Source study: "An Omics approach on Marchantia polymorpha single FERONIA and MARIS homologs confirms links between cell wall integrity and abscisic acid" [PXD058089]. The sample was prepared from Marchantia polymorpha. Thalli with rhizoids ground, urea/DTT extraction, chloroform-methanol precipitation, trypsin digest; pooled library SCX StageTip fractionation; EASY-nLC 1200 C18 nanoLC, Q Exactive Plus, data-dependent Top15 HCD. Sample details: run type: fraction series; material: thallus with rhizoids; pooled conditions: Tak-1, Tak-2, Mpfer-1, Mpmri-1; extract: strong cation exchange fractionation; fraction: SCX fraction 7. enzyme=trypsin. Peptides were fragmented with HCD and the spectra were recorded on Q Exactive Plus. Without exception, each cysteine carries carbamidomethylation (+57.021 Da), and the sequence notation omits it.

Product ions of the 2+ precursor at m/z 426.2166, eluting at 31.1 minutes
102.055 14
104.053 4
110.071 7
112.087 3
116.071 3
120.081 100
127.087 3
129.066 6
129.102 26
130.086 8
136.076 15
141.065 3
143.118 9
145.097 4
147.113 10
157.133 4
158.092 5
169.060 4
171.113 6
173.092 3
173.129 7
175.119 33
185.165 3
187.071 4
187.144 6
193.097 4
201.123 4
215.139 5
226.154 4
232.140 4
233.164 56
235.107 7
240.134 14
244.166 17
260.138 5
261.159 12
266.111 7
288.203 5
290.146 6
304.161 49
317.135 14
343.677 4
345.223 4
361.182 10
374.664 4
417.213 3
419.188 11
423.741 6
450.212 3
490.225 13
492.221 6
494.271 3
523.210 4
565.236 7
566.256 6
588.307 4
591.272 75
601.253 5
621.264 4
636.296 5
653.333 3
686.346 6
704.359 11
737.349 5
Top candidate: FLTADER (prob. 99%)
Modifications: none | Calculated mass: 850.4185 Da | Intensity explained: 59% | Backbone bonds with an ion: 6 of 6 | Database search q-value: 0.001 | Protein match: Major facilitator superfamily (MFS) profile domain-containing protein (MARPO_0077s0040, A0A2R6WLK7) | Protein positions: 233-239 | Taxon: Marchantia polymorpha | Order not fixed by the main ion series: none
Interpreted peaks:
102.055  Imm-E
112.087  Imm-R-NH3
120.081  Imm-F
145.097  int. TA-CO
158.092  y1-NH3
173.092  int. TA
175.119  y1
187.071  int. AD
187.144  int. LT-CO
215.139  int. LT
233.164  a2
261.159  b2
304.161  y2
343.677  y6-H2O++
417.213  parent-H2O++
419.188  y3
490.225  y4
591.272  y5
686.346  y6-H2O
704.359  y6